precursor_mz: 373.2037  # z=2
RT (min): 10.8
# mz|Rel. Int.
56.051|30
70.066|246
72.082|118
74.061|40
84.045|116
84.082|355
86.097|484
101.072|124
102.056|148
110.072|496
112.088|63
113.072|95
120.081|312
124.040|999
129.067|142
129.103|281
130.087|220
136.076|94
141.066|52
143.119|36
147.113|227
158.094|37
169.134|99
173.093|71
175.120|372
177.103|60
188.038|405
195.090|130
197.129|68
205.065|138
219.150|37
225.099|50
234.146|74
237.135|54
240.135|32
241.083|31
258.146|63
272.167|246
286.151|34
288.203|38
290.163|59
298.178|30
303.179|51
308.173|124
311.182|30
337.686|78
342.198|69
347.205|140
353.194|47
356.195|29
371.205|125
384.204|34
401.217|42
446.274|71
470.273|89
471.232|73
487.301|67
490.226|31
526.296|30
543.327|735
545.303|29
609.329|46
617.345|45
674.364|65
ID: AGFVHSK
Certainty: 99%
Modified residues: none | Elemental formula: C34H52N10O9 | Mass error: +1.3 ppm | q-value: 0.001 | From protein: DNA excision repair protein ERCC-6-like (ERCC6L, Q2NKX8) | Location: 990-996 | Organism: Homo sapiens
Fragment annotation: 147.113 y1+, 234.146 y2+, 371.205 y3+, 470.273 y4+, 617.345 y5+, 674.364 y6+, 337.686 y6++, 129.067 b2+, 129.103 y1-H2O+, 130.087 y1-NH3+, 353.194 y3-H2O+, 101.072 a2+, 384.204 internal-FVH, 72.082 immonium V, 84.082 immonium K-NH3, 110.072 immonium H, 120.081 immonium F

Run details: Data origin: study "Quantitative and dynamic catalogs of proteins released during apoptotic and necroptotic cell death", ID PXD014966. The biological source of the sample is Homo sapiens. Sample conditions: time: 1 h; method: label-free. Digestion protease: trypsin. Note that fragmentation was by HCD.